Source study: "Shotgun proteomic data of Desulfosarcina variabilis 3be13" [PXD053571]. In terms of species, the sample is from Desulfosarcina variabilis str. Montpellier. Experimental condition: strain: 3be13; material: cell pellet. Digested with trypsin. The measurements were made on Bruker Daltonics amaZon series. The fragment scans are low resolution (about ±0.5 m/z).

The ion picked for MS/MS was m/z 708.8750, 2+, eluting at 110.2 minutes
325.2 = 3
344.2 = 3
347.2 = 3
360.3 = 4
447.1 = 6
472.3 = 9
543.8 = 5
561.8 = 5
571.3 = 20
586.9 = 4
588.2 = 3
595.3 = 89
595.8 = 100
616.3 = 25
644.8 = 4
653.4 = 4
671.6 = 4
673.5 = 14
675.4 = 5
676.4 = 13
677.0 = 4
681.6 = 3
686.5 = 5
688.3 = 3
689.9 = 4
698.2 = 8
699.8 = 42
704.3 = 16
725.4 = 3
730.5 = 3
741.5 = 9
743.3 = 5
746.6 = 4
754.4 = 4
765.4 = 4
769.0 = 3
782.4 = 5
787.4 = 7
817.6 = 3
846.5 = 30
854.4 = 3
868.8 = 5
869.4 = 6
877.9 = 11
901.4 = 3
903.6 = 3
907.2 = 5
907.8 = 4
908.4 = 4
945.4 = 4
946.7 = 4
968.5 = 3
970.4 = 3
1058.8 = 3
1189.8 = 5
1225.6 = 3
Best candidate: AGVPFVGLNDSGGAR
Probability: 0.99
Molecular formula: C61H97N19O20
Calculated monoisotopic mass: 1415.7157 Da
Precursor neutral mass: 1415.735 Da
Order not shown by the fragments: G7-L8, N9-D10, G12-R15
What each peak is: b4 (325.2), y4 (360.3), y5 (447.1), b5 (472.3), b6 (571.3), y12^2+ (595.8), y13^2+ (644.8), y14^2+ (673.5), y7 (676.4), parent-18^2+ (699.8), b8 (741.5), y9 (846.5), y10 (945.4), b10 (970.4), b14-17 (1225.6)